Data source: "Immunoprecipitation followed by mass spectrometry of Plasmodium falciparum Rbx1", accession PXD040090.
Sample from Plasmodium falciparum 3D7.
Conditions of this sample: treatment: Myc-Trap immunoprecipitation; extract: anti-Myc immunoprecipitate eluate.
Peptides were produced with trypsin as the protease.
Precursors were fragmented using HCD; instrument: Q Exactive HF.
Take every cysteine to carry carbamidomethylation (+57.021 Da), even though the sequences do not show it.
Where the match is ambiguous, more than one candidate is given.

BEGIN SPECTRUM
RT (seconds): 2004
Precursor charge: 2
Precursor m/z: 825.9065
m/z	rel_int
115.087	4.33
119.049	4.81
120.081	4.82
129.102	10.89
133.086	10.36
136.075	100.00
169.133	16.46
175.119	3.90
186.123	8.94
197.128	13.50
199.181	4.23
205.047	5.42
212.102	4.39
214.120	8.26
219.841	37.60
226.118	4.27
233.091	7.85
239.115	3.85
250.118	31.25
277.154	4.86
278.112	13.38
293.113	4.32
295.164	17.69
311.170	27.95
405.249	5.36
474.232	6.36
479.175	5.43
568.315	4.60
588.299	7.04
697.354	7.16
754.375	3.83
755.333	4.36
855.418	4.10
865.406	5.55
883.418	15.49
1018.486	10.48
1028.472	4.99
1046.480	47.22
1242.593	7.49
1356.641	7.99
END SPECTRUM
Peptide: KYLYEGEYPVNYL
Certainty: 99%
Error: +0.4 ppm | Share of listed intensity explained: 78% | Bonds covered: 8 of 12 | Residues the ladder does not order: K1-L3, P9-V10, Y12-L13
Fragment assignments:
ion	m/z
y2	295.16
b3	405.25
b4	568.32
b5	697.35
b6	754.38
b7	883.42
b8	1046.48
b10	1242.59
b11	1356.64
y2-H2O	277.15
y5-NH3	588.30
b7-H2O	865.41
b8-H2O	1028.47
a7	855.42
a8	1018.49
internal PV-CO	169.13
internal VN-CO	186.12
internal PV	197.13
internal VN	214.12
internal NY-CO	250.12
internal NY	278.11
internal YE	293.11
internal PVN	311.17
internal YPVN	474.23
internal YEGE	479.18
imm Y	136.08